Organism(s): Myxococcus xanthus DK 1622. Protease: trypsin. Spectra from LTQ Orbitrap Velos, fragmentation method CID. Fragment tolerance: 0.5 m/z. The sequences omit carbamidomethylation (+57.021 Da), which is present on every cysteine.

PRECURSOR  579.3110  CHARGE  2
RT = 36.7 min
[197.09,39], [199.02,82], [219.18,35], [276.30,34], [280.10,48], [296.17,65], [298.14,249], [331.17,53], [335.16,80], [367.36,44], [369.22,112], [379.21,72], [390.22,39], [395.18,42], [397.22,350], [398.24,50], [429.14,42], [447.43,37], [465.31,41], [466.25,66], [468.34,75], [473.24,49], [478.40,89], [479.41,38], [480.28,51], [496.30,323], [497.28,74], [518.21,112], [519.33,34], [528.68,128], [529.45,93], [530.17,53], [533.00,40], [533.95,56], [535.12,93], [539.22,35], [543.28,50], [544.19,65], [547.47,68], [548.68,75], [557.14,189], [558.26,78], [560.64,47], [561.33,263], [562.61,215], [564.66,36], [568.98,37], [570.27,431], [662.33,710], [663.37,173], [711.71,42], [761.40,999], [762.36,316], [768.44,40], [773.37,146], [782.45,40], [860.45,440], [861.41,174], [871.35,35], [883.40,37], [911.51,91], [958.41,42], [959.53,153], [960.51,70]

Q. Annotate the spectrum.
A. y2 = 276.30; y3 = 390.22; y5 = 518.21; y7 = 662.33; y8 = 761.40; y9 = 860.45; y10 = 959.53; y10²⁺ = 480.28; y11²⁺ = 528.68; b2 = 199.02; b3 = 298.14; b4 = 397.22; b5 = 496.30; b9 = 768.44; b3-H2O = 280.10; b4-H2O = 379.21; b5-H2O = 478.40; a4 = 369.22; a5 = 468.34; precursor-H2O²⁺ = 570.27; b4 iso1 = 398.24; b5-H2O iso1 = 479.41; b5 iso1 = 497.28; y5 iso1 = 519.33; y7 iso1 = 663.37; y8 iso1 = 762.36; y9 iso1 = 861.41; y10 iso1 = 960.51

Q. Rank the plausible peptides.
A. TPVVVSGGANEK, probability 0.99

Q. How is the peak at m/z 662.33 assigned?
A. The ion y7 accounts for m/z 662.33: the last 7 residues (SGGANEK), charge 1+.